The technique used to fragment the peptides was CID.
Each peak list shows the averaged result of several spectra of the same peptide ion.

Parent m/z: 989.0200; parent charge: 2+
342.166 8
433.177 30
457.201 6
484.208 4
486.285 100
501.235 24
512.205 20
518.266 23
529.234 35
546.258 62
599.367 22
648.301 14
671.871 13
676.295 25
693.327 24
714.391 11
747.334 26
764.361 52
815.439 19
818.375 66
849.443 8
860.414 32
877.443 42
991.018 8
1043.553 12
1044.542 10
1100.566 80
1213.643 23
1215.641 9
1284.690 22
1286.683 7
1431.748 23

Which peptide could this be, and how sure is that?
GFNNIFAIGDITDIPEIK
Certainty: 0.99
Next best: -

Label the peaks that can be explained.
[(486.285, "y4"), (1100.566, "y10"), (546.258, "b5"), (764.361, "b7"), (877.443, "b8"), (529.234, "b5-NH3"), (860.414, "b8-NH3"), (433.177, "b4"), (747.334, "b7-NH3"), (676.295, "b6-NH3"), (693.327, "b6"), (1431.748, "y13"), (518.266, "a5"), (1213.643, "y11"), (1284.690, "y12"), (599.367, "y5"), (815.439, "y7"), (1043.553, "y9"), (714.391, "y6"), (1044.542, "y9 isotope"), (849.443, "a8"), (342.166, "internal-NNI")]